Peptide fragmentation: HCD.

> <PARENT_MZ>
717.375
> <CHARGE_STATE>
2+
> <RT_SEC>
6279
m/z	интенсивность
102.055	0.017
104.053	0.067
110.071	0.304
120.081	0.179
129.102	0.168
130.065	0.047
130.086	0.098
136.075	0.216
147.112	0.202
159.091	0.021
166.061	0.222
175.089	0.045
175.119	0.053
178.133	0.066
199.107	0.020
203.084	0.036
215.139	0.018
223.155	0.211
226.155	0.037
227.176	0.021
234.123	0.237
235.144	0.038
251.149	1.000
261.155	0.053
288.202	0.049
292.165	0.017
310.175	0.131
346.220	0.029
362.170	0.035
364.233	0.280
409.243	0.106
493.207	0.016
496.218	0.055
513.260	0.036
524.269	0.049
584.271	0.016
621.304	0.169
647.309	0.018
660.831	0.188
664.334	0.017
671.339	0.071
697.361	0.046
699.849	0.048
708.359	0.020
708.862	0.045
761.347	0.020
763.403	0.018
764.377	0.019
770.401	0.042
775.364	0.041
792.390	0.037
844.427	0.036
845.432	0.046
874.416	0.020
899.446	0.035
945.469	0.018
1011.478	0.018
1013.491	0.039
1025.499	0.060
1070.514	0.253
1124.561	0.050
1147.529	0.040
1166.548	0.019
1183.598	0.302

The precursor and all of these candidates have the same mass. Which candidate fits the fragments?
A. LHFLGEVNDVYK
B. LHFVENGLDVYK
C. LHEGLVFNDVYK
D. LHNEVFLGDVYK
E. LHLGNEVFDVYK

Choice E, LHLGNEVFDVYK. For the b and y ions, the match counts are 11 for A, 10 for B, 10 for C, 10 for D and 18 for E.

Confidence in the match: 99%
Identified fragments:
- 102.055: immonium E
- 110.071: immonium H
- 120.081: immonium F
- 129.102: y1-H2O
- 130.086: y1-NH3
- 136.075: immonium Y
- 147.112: y1
- 223.155: a2
- 251.149: b2
- 292.165: y2-H2O
- 310.175: y2
- 346.220: b3-H2O
- 362.170: VFD internal
- 364.233: b3
- 409.243: y3
- 513.260: b9^2+
- 524.269: y4
- 647.309: b6-NH3
- 660.831: y11^2+
- 664.334: b6
- 671.339: y5
- 708.359: precursor-H2O^2+
- 708.862: precursor-NH3^2+
- 763.403: b7
- 770.401: y6
- 899.446: y7
- 1013.491: y8
- 1025.499: b9
- 1070.514: y9
- 1124.561: b10
- 1183.598: y10